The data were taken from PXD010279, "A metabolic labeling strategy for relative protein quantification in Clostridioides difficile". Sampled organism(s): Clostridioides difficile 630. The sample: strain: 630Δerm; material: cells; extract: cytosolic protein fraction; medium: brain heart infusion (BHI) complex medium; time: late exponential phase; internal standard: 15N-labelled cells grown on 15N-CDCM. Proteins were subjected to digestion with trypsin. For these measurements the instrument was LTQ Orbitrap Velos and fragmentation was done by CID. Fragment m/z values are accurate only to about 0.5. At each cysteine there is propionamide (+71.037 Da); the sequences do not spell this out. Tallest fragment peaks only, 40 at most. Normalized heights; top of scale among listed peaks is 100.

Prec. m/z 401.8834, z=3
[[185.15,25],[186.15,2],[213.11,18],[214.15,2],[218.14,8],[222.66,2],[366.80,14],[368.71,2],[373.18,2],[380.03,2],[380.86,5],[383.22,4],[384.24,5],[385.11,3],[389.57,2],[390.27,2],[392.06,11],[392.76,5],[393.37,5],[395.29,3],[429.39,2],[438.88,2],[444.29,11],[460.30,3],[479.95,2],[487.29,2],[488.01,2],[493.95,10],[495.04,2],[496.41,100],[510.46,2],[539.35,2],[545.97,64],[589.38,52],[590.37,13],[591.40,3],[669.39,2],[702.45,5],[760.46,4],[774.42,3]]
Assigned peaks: y2 (218.14); y4 (444.29); y4++ (222.66); y7++ (438.88); y8++ (496.41); y9++ (545.97); b2 (213.11); b6 (760.46); b6++ (380.86); b7++ (429.39); b8++ (493.95); a2 (185.15)
Matches: {"IVDREFPEAK": 0.99}
Share of listed intensity explained: 62%; Measured neutral mass: 1202.628 Da